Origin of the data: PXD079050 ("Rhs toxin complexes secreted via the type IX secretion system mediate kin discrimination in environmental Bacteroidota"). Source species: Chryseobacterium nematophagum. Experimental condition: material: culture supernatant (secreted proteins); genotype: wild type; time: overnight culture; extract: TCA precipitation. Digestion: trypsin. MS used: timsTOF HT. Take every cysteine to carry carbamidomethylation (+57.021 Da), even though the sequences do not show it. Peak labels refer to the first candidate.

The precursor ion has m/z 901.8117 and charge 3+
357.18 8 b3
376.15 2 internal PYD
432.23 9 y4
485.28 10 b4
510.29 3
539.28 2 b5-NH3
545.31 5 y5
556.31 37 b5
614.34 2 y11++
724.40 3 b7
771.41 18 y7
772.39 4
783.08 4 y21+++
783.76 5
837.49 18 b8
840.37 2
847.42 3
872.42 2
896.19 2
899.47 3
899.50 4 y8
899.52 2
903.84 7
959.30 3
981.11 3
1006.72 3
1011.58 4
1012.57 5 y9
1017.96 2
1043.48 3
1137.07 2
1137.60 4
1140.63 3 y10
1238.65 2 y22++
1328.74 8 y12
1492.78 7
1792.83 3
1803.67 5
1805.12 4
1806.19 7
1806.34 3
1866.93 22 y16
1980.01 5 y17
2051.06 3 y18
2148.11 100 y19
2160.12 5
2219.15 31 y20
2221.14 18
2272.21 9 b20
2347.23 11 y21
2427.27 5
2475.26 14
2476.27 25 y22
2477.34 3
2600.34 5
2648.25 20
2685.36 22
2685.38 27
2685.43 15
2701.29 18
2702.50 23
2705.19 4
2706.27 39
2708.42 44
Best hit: NIEKAPAIPYDYTSQIKPELPGMK
ID confidence: very strong
Close rivals: none
Modified residues: none; Elemental formula: C123H195N29O37S; Precursor mass error: +5.3 ppm; Share of listed intensity explained: 50%; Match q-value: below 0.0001; Protein match: T9SS C-terminal target domain-containing protein (D1632_09960, A0A3M7LEH2); Location: 417-440; Organism: Chryseobacterium nematophagum; Neutral mass: 2702.413 Da; Order taken from the database: N1-I2, P9-Y12, P18-E19, P21-K24